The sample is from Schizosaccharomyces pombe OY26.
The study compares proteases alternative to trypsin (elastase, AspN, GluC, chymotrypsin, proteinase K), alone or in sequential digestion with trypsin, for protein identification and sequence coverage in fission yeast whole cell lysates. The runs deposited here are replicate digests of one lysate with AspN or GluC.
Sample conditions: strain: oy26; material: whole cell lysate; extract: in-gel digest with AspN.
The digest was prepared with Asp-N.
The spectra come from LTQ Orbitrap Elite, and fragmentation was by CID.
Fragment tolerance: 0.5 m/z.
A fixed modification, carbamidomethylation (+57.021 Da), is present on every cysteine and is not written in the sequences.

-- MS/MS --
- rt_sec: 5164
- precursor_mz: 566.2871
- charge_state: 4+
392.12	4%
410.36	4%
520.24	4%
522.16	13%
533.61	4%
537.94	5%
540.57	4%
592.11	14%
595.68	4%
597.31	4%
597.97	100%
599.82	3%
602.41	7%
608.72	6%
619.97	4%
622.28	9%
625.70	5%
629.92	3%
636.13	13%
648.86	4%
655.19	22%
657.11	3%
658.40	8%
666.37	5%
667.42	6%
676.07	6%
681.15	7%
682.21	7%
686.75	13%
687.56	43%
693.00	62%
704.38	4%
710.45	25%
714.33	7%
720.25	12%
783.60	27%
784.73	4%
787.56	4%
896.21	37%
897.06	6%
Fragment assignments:
597.97 → y16^3+
693.00 → y19^3+
896.21 → y16^2+
783.60 → y14^2+
522.16 → b10-18^2+ or b10-17^2+
666.37 → y12^2+
Peptide: DANGNPQFSEANALKHVIHLS
Confidence in the match: strong
Calculated monoisotopic mass: 2261.1189 Da
Mass error: +0.2 ppm
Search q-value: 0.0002
Protein: Putative endoplasmic reticulum metallopeptidase 1 (erm1, O94702)
Residues: 48-68
Measured neutral mass: 2261.119 Da
Order not shown by the fragments: D1-A2, N3-N5, P6-Q7, F8-S9, E10-S21